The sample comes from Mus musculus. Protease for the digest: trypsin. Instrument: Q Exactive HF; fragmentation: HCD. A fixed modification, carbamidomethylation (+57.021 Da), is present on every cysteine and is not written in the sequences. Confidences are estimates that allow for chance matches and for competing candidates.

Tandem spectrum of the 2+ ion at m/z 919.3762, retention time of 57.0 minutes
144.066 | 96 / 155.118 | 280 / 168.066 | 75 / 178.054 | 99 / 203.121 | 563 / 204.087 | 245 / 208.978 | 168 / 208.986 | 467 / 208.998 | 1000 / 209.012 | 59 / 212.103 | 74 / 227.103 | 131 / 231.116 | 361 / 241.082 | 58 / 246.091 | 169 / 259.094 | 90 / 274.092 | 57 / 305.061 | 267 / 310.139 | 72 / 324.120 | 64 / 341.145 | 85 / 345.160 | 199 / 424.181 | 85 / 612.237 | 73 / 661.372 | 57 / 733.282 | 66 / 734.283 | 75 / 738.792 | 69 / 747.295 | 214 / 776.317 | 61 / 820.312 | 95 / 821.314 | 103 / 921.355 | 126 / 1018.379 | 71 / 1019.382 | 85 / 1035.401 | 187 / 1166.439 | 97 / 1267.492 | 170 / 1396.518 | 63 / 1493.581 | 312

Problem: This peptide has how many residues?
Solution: The peptide has 16 residues.

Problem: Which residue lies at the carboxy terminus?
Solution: The residue is glutamate (E).

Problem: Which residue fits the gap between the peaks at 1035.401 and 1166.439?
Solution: Peak-to-peak difference 131.038; matches methionine (M), residue mass 131.040.

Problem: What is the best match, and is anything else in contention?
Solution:
- VMNPETMNTSGHDFEE, 99%

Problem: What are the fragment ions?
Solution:
- a2, 203.121
- int(NP), 212.103
- int(PE), 227.103
- b2, 231.116
- int(MN), 246.091
- y2-18, 259.094
- int(NPE), 341.145
- b3, 345.160
- y6, 733.282
- y13-17^2, 738.792
- y13^2, 747.295
- y7, 820.312
- y8, 921.355
- y9-17, 1018.379
- y9-17 isotope, 1019.382
- y9, 1035.401
- y10, 1166.439
- y11, 1267.492
- y12, 1396.518
- y13, 1493.581

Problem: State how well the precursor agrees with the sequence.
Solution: Against the calculated m/z of 919.3720, the error is +4.6 ppm.

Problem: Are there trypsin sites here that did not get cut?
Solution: Zero missed sites.

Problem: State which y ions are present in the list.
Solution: y6, y7, y8, y9, y10, y11, y12 and y13.